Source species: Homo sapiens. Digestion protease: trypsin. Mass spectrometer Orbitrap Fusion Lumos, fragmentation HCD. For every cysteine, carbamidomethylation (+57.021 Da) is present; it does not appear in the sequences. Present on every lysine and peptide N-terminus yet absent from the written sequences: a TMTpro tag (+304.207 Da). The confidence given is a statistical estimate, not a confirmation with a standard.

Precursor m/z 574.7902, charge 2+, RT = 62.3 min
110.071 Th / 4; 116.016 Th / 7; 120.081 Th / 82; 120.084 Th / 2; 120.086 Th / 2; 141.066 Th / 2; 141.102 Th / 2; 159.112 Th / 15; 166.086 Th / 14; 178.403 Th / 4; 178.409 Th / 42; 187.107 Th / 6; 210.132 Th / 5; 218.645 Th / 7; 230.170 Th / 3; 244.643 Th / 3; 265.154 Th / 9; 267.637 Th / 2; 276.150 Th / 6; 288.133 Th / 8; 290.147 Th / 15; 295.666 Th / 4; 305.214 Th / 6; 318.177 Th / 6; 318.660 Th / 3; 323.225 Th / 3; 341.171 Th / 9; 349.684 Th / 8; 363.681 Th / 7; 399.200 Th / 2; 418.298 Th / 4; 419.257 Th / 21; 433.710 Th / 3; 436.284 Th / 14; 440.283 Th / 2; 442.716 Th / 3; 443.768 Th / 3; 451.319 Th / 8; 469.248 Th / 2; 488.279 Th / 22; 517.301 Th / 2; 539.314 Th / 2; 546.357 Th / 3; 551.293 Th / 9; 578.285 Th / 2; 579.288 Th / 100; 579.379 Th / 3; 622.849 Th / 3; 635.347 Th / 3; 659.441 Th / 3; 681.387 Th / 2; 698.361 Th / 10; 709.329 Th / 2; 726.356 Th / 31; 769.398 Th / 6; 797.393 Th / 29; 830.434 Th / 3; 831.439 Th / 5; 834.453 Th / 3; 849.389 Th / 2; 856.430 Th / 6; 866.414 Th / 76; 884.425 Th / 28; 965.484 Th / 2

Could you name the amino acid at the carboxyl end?
Phenylalanine, symbol F.

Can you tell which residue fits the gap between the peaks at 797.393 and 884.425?
Delta = 87.032; match: serine (S) (residue mass 87.032).

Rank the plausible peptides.
NCFASVF
Certainty: secure

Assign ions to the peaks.
120.081 immonium F, 159.112 internal-SV-CO, 166.086 y1, 187.107 internal-SV, 265.154 y2, 305.214 whole tag, 419.257 b1, 551.293 a2, 579.288 b2, 698.361 a3, 709.329 b3-NH3, 726.356 b3, 769.398 a4, 797.393 b4, 856.430 a5, 866.414 b5-H2O, 884.425 b5, 965.484 b6-H2O

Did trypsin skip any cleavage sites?
No, none.

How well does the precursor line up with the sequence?
The calculated m/z is 574.7901, so the error is +0.2 ppm.